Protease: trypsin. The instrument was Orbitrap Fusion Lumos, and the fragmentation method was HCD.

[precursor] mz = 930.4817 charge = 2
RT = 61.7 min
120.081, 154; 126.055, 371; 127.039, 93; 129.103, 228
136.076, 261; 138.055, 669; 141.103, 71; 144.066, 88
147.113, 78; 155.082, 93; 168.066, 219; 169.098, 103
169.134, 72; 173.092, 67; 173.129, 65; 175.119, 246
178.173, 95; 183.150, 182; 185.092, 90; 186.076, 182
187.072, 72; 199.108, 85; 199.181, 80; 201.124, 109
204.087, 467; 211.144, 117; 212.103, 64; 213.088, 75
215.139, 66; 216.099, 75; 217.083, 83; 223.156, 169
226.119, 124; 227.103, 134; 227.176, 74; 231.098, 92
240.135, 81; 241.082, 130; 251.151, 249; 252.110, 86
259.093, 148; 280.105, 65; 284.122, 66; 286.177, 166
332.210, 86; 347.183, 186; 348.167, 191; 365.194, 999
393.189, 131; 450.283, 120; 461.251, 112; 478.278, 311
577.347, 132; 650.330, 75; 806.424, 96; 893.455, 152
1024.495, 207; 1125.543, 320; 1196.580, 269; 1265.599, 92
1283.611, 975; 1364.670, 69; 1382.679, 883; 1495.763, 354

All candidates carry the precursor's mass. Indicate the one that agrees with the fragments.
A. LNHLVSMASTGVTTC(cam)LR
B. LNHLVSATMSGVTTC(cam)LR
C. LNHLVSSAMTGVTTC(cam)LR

B fits best. Counting the matched b and y ions gives 10 for A, 13 for B and 10 for C.

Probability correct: 99%
Assignments:
| m/z | ion |
|---|---|
| 155.08 | internal AT-18 |
| 173.09 | internal AT |
| 173.13 | internal VT-28 |
| 175.12 | y1 |
| 201.12 | internal VT |
| 223.16 | internal HL-28 |
| 251.15 | internal HL |
| 252.11 | internal NH |
| 347.18 | b3-18 |
| 348.17 | b3-17 |
| 365.19 | b3 |
| 450.28 | a4 |
| 461.25 | b4-17 |
| 478.28 | b4 |
| 577.35 | b5 |
| 650.33 | y5 |
| 806.42 | y7 |
| 893.46 | y8 |
| 1024.50 | y9 |
| 1125.54 | y10 |
| 1196.58 | y11 |
| 1265.60 | y12-18 |
| 1283.61 | y12 |
| 1364.67 | y13-18 |
| 1382.68 | y13 |
| 1495.76 | y14 |